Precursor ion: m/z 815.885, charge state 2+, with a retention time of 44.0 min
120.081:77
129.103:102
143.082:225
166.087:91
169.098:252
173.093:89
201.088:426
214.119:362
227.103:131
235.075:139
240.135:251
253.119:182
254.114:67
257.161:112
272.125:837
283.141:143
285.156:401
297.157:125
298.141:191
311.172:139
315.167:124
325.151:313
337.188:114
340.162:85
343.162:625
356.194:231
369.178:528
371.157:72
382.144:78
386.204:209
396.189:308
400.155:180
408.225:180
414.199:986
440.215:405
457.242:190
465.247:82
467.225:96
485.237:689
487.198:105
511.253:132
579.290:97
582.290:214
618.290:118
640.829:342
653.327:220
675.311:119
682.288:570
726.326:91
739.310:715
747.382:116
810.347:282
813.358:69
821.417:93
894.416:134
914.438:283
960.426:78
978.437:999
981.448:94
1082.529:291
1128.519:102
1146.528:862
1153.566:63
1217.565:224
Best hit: AEAAAAPAPAAGPGQM(ox)SF, 0.99
Chemical formula: C70H107N19O24S | Explained intensity: 82% | Backbone bonds with an ion: 13 of 17 | Protein match: ATP synthase F(1) complex subunit delta, mitochondrial (Atp5f1d, Q9D3D9) | Taxon: Mus musculus | Measured neutral mass: 1629.755 Da
Fragment ions: 120.081 is Imm-F; 143.082 is int. AA; 166.087 is y1; 169.098 is int. AP; 173.093 is a2; 201.088 is b2; 214.119 is int. AAA; 235.075 is int. M(ox)S; 240.135 is int. AAP; 253.119 is y2; 254.114 is b3-H2O; 272.125 is b3; 283.141 is int. PGQ; 285.156 is int. AAAA; 297.157 is int. PAAG; 311.172 is int. AAAP; 315.167 is a4; 325.151 is b4-H2O; 337.188 is int. APAP; 340.162 is int. GPGQ; 343.162 is b4; 382.144 is y3-H2O; 386.204 is a5; 396.189 is b5-H2O; 400.155 is y3; 408.225 is int. PAPAA; 414.199 is b5; 457.242 is a6; 465.247 is int. PAPAAG; 467.225 is b6-H2O; 485.237 is b6; 582.290 is b7; 618.290 is y6-CH4SO; 653.327 is b8; 675.311 is y7-CH4SO; 682.288 is y6; 739.310 is y7; 810.347 is y8; 821.417 is b10; 914.438 is y10-CH4SO; 960.426 is y10-H2O; 978.437 is y10; 1082.529 is y12-CH4SO; 1128.519 is y12-H2O; 1146.528 is y12; 1153.566 is y13-CH4SO; 1217.565 is y13

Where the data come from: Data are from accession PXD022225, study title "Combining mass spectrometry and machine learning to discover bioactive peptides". The sample was sourced from Mus musculus. Heat-stabilized tissue extracted with 0.5% acetic acid or 6 M urea, 10 kDa MWCO filtration, C8 StageTips, no reduction/alkylation; nano-LC C18 160 min gradient on Q Exactive/QE HF, top6 HCD DDA. Sample preparation did not include digestion with a protease. Fragmentation method: HCD.